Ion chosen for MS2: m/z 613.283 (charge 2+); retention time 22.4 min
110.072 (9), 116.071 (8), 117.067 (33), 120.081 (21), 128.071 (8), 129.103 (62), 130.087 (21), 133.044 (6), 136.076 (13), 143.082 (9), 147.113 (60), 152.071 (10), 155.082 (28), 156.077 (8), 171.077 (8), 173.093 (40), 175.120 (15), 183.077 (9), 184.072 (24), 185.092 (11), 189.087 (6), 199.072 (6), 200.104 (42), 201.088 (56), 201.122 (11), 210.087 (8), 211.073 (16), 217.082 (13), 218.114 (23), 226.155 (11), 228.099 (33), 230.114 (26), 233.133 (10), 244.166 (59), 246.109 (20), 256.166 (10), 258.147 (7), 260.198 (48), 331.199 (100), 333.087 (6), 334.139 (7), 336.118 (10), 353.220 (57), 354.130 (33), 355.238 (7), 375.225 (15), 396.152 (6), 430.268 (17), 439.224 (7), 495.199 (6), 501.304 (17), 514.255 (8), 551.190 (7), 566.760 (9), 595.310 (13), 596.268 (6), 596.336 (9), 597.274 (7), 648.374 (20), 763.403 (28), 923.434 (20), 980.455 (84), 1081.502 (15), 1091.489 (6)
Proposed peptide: (cam)-STGC(cam)DFAVSPK
Estimated confidence: highly likely
Mods: carbamidomethylation on the N-terminus and carbamidomethylation on C4
Chemical formula: C51H80N14O19S
Theoretical neutral mass: 1224.5445 Da
Protein match: Succinyl-CoA:3-ketoacid coenzyme A transferase 1, mitochondrial (OXCT1, P55809)
Protein positions: 501-511
Organism: Homo sapiens
Fragment annotation:
110.072 9 n/a
116.071 8 n/a
117.067 33 a1
120.081 21 Imm-F
128.071 8 n/a
129.103 62 y1-18
130.087 21 y1-17
133.044 6 Imm-C(cam)
136.076 13 n/a
143.082 9 n/a
147.113 60 y1
152.071 10 n/a
155.082 28 n/a
156.077 8 n/a
171.077 8 n/a
173.093 40 n/a
175.120 15 n/a
183.077 9 n/a
184.072 24 n/a
185.092 11 int. SP
189.087 6 n/a
199.072 6 n/a
200.104 42 n/a
201.088 56 n/a
201.122 11 n/a
210.087 8 n/a
211.073 16 n/a
217.082 13 n/a
218.114 23 a2
226.155 11 y2-18
228.099 33 b2-18
230.114 26 n/a
233.133 10 n/a
244.166 59 y2
246.109 20 b2
256.166 10 n/a
258.147 7 int. AVS
260.198 48 n/a
331.199 100 y3
333.087 6 int. GC(cam)D
334.139 7 int. DFA
336.118 10 n/a
353.220 57 n/a
354.130 33 n/a
355.238 7 n/a
375.225 15 n/a
396.152 6 n/a
430.268 17 y4
439.224 7 n/a
495.199 6 n/a
501.304 17 y5
514.255 8 n/a
551.190 7 n/a
566.760 9 n/a
595.310 13 n/a
596.268 6 n/a
596.336 9 n/a
597.274 7 n/a
648.374 20 y6
763.403 28 y7
923.434 20 y8
980.455 84 y9
1081.502 15 y10
1091.489 6 n/a

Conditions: Organism(s): Homo sapiens. The study asks how the ketone body enzyme OXCT1, which enters the nucleus after glucose deprivation, acts in liver cancer cells and affects immunotherapy response. Flag-tagged OXCT1 or empty vector was expressed in Huh7 cells with or without glucose deprivation, and interacting proteins were identified by Flag immunoprecipitation and mass spectrometry. For digestion, trypsin was used. Acquired on Q Exactive HF-X with HCD.